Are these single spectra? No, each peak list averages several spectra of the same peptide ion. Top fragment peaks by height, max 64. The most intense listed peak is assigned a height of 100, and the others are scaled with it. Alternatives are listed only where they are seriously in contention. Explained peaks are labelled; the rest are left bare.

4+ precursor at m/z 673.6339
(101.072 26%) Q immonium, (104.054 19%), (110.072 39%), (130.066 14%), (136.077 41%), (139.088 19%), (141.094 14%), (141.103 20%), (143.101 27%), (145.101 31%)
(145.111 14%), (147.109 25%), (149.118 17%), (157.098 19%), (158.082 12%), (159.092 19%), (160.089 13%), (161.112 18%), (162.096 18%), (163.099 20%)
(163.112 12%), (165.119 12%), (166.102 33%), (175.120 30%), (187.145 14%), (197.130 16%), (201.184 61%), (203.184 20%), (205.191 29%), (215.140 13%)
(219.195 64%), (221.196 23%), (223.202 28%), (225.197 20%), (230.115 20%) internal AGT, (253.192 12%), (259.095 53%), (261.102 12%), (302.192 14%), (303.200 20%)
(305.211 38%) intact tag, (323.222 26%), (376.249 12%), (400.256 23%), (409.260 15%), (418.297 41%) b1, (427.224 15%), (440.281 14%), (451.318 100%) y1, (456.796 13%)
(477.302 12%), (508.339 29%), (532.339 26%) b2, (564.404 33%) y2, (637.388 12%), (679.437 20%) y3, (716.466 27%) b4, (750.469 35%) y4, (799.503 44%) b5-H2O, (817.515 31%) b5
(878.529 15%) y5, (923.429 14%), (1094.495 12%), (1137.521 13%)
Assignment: (+304.21)-INALTIAGTDPSGGAGIQADLK(+304.21)
Certainty: high, 90%
PTMs: an iTRAQ 8-plex tag on the N-terminus and an iTRAQ 8-plex tag on K22
Intensity explained: 29%
Bond coverage: 9 of 21
Taxon: Escherichia coli
Residues whose order the peaks leave open: A3-L4, I6-I17

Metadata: Taxon: Escherichia coli. Precursor fragmentation: HCD.